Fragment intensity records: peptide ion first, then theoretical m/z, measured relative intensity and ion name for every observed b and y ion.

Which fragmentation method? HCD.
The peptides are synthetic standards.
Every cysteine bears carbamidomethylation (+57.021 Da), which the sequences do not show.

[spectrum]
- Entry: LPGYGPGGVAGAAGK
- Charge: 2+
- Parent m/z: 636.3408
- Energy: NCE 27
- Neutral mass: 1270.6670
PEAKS
{147.113, 2} = y1
{204.134, 7} = y2
{211.144, 5} = b2
{268.166, 4} = b3
{275.171, 5} = y3
{392.719, 3} = y10 2+
{403.230, 14} = y5
{421.230, 3} = y11 2+
{431.229, 7} = b4
{474.267, 4} = y6
{488.250, 6} = b5
{502.762, 2} = y12 2+
{531.272, 2} = y13 2+
{579.799, 100} = y14 2+
{585.303, 2} = b6
{630.357, 2} = y8
{687.378, 2} = y9
{784.431, 15} = y10
{798.414, 2} = b9
{841.453, 20} = y11
{869.452, 1} = b10
{926.473, 1} = b11
{997.510, 2} = b12
{1004.516, 3} = y12
{1061.537, 11} = y13
{1068.547, 3} = b13
{1125.569, 1} = b14
{1158.590, 1} = y14

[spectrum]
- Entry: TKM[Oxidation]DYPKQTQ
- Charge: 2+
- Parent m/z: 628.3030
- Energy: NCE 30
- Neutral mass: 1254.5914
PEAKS
{147.076, 80} = y1
{230.150, 78} = b2
{248.124, 57} = y2
{492.212, 17} = b4
{504.278, 13} = y4
{577.779, 22} = y9 2+
{601.330, 100} = y5
{655.276, 48} = b5
{764.394, 27} = y6
{879.421, 23} = y7
{880.423, 32} = b7
{1026.456, 45} = y8
{1109.530, 16} = b9

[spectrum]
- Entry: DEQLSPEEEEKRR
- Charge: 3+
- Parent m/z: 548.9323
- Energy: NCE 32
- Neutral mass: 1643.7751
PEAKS
{175.119, 9} = y1
{230.161, 2} = y3 2+
{245.077, 20} = b2
{359.204, 3} = y5 2+
{373.135, 15} = b3
{423.725, 7} = y6 2+
{459.315, 3} = y3
{486.219, 3} = b4
{488.246, 4} = y7 2+
{536.773, 59} = y8 2+
{580.289, 100} = y9 2+
{588.358, 2} = y4
{636.831, 82} = y10 2+
{700.860, 41} = y11 2+
{717.400, 2} = y5

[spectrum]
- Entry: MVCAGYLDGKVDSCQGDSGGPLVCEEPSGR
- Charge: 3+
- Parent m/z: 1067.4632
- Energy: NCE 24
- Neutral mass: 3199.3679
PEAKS
{175.119, 2} = y1
{231.116, 14} = b2
{232.140, 5} = y2
{319.172, 3} = y3
{391.147, 29} = b3
{416.225, 61} = y4
{417.674, 2} = y7 2+
{462.184, 12} = b4
{519.205, 8} = b5
{545.268, 18} = y5
{572.277, 29} = y10 2+
{600.788, 11} = y11 2+
{629.298, 4} = y12 2+
{672.814, 5} = y13 2+
{674.310, 14} = y6
{682.269, 16} = b6
{758.838, 5} = y15 2+
{795.353, 10} = b7
{822.868, 4} = y16 2+
{834.341, 100} = y7
{842.860, 4} = b15 2+
{871.371, 2} = b16 2+
{902.883, 4} = y17 2+
{910.380, 8} = b8
{928.884, 7} = b17 2+
{933.409, 27} = y8
{946.399, 4} = y18 2+
{967.401, 2} = b9
{972.400, 5} = b18 2+
{1000.911, 2} = b19 2+
{1003.913, 2} = y19 2+
{1029.422, 9} = b20 2+
{1046.494, 4} = y9
{1053.447, 1} = y20 2+
{1077.948, 1} = b21 2+
{1095.496, 4} = b10
{1117.494, 1} = y21 2+
{1134.490, 10} = b22 2+
{1143.546, 24} = y10
{1146.005, 17} = y22 2+
{1184.024, 14} = b23 2+
{1194.565, 8} = b11
{1200.568, 13} = y11
{1203.518, 20} = y23 2+
{1257.589, 17} = y12
{1260.060, 22} = y24 2+
{1264.040, 1} = b24 2+
{1309.592, 7} = b12
{1328.561, 3} = b25 2+
{1341.592, 11} = y25 2+
{1344.621, 15} = y13
{1370.103, 28} = y26 2+
{1393.082, 3} = b26 2+
{1396.624, 5} = b13
{1405.621, 18} = y27 2+
{1459.648, 5} = y14
{1485.637, 20} = y28 2+
{1516.670, 9} = y15
{1556.654, 3} = b14
{1644.728, 1} = y16
{1684.713, 3} = b15
{1856.761, 2} = b17

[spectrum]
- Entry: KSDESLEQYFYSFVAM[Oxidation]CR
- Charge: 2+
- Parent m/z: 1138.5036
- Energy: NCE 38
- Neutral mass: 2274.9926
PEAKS
{175.119, 100} = y1
{216.134, 31} = b2
{331.161, 100} = b3
{335.150, 69} = y2
{460.204, 47} = b4
{482.185, 12} = y3
{547.236, 34} = b5
{553.222, 69} = y4
{652.291, 34} = y5
{660.320, 72} = b6
{744.326, 9} = y11 2+
{789.362, 81} = b7
{799.359, 41} = y6
{886.391, 81} = y7
{917.421, 56} = b8
{1049.454, 63} = y8
{1080.484, 38} = b9
{1196.523, 56} = y9
{1359.586, 44} = y10
{1487.645, 12} = y11

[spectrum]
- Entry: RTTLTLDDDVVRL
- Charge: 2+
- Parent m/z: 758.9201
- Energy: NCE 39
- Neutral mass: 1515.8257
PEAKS
{132.102, 3} = y1
{258.156, 6} = b2
{288.203, 15} = y2
{359.204, 6} = b3
{387.271, 9} = y3
{472.288, 12} = b4
{486.340, 81} = y4
{516.254, 2} = b9 2+
{573.336, 18} = b5
{601.367, 44} = y5
{680.870, 8} = y12 2+
{686.420, 15} = b6
{693.373, 21} = b12 2+
{716.394, 34} = y6
{801.446, 41} = b7
{831.421, 15} = y7
{916.473, 33} = b8
{944.505, 9} = y8
{1031.500, 100} = b9
{1045.552, 16} = y9
{1130.569, 16} = b10
{1158.636, 7} = y10
{1229.637, 9} = b11
{1259.684, 8} = y11
{1360.732, 7} = y12

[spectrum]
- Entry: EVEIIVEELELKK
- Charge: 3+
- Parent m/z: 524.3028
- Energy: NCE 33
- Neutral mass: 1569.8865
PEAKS
{147.113, 14} = y1
{229.118, 30} = b2
{275.208, 15} = y2
{315.713, 2} = y5 2+
{358.161, 15} = b3
{380.234, 2} = y6 2+
{388.292, 18} = y3
{444.755, 15} = y7 2+
{471.245, 14} = b4
{494.290, 66} = y8 2+
{517.334, 16} = y4
{550.832, 68} = y9 2+
{584.329, 7} = b5
{607.374, 22} = y10 2+
{630.419, 22} = y5
{671.895, 20} = y11 2+
{721.429, 2} = y12 2+
{759.461, 43} = y6
{888.504, 100} = y7
{987.572, 70} = y8
{1100.656, 20} = y9

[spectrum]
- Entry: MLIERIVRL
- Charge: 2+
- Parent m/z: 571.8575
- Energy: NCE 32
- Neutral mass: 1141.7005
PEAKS
{132.102, 20} = y1
{245.132, 100} = b2
{328.732, 80} = y5 2+
{500.355, 20} = y4
{506.310, 100} = b8 2+
{855.512, 40} = b7

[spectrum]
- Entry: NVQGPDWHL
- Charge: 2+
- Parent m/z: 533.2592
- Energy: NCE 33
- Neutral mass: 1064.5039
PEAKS
{132.102, 3} = y1
{214.119, 54} = b2
{269.161, 100} = y2
{334.164, 17} = y5 2+
{342.177, 18} = b3
{362.674, 2} = y6 2+
{426.704, 3} = y7 2+
{455.240, 55} = y3
{476.238, 4} = y8 2+
{570.267, 11} = y4
{667.320, 29} = y5
{724.341, 79} = y6
{852.400, 11} = y7

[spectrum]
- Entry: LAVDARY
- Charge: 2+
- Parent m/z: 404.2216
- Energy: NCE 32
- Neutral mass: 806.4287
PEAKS
{182.081, 4} = y1
{185.128, 28} = b2
{338.182, 3} = y2
{409.219, 100} = y3
{524.246, 39} = y4
{623.315, 50} = y5
{626.362, 1} = b6
{694.352, 53} = y6

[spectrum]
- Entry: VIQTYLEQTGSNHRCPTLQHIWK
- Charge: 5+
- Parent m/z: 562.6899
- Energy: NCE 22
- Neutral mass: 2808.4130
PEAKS
{213.160, 56} = b2
{333.192, 5} = y2
{341.218, 18} = b3
{442.266, 13} = b4
{543.278, 13} = b14 3+
{578.627, 54} = y14 3+
{605.329, 28} = b5
{612.309, 100} = y15 3+
{654.995, 79} = y16 3+
{698.010, 51} = y17 3+
{718.413, 23} = b6
{735.704, 36} = y18 3+
{736.362, 31} = b13 2+
{790.059, 10} = y19 3+
{823.741, 10} = y20 3+
{847.456, 5} = b7
{867.436, 5} = y14 2+
{917.960, 5} = y15 2+

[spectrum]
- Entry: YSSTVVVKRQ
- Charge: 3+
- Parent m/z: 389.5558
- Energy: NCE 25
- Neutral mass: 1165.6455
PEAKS
{147.076, 2} = y1
{251.103, 5} = b2
{265.674, 2} = y4 2+
{303.178, 3} = y2
{315.208, 5} = y5 2+
{364.742, 7} = y6 2+
{415.266, 9} = y7 2+
{431.272, 8} = y3
{458.782, 44} = y8 2+
{502.298, 100} = y9 2+
{530.341, 17} = y4
{629.409, 22} = y5
{728.478, 7} = y6
{829.525, 2} = y7